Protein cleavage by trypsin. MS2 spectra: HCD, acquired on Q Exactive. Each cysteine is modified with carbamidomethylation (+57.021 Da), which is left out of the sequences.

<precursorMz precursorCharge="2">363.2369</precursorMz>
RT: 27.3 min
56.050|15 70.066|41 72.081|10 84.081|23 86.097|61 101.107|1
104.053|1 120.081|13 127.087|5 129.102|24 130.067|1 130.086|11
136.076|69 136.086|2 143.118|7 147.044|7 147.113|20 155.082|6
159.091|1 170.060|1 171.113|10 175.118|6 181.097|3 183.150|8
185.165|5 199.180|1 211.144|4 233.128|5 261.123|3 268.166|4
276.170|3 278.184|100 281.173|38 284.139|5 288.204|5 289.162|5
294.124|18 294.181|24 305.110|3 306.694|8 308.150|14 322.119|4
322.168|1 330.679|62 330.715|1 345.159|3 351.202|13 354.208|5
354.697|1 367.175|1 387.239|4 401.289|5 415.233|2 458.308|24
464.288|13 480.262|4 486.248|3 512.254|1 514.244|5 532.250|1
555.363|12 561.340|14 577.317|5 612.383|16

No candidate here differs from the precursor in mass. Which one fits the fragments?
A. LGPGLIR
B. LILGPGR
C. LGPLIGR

Answer: A
b and y ions matched in the spectrum: 10 for A, 3 for B and 8 for C.

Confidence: 99%
Labelled peaks:
175.118,y1 +R
288.204,y2 +I
401.289,y3 +L
458.308,y4 +G
555.363,y5 +P
278.184,y5(2+)
612.383,y6 +G
306.694,y6(2+)
171.113,b2 +LG
268.166,b3 +P
143.118,a2
70.066,imm P
86.097,imm L/I